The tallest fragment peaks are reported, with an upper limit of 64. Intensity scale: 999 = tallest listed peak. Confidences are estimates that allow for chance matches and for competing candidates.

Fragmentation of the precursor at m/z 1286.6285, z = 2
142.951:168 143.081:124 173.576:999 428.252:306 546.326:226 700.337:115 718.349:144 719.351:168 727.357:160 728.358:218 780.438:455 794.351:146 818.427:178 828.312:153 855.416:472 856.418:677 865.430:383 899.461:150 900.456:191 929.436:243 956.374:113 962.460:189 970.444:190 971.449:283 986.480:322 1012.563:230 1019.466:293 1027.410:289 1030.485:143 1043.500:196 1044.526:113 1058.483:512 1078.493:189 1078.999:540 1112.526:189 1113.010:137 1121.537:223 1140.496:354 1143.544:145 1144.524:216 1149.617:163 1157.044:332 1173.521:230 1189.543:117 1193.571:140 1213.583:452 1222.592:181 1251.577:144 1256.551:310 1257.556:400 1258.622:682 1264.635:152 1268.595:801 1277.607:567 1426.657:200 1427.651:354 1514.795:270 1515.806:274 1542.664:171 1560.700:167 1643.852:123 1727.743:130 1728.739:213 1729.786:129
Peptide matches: {"TSNRPLMVIHHLDEC(+45.99)PHSQALK": "high"}
Elemental formula: C109H178N34O32S3; Error: -3.3 ppm; Cleavages seen: 10 of 21; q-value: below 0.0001; Protein match: Anterior gradient protein 2 homolog (Agr2, O88312); Measured neutral mass: 2571.242 Da
Assignments: y5 at 546.33, y7 at 780.44, y8 at 929.44, b9 at 1012.56, y9 at 1058.48, b19-H2O²⁺ at 1112.53, b19-NH3²⁺ at 1113.01, b19²⁺ at 1121.54, b10 at 1149.62, b20²⁺ at 1157.04, y10 at 1173.52, b21²⁺ at 1213.58, y11-H2O at 1268.60, p-H2O²⁺ at 1277.61, b13 at 1514.80, b13 iso1 at 1515.81, y13 at 1560.70, b14 at 1643.85

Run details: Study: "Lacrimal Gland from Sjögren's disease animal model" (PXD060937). Source species: Mus musculus. Experimental condition: material: lacrimal gland; strain: BALB/c; health: healthy control; time: 38 weeks of age; extract: urea lysate, S-Trap tryptic digest. The proteins were cleaved with trypsin. Fragmentation: HCD; instrument: Orbitrap Fusion ETD.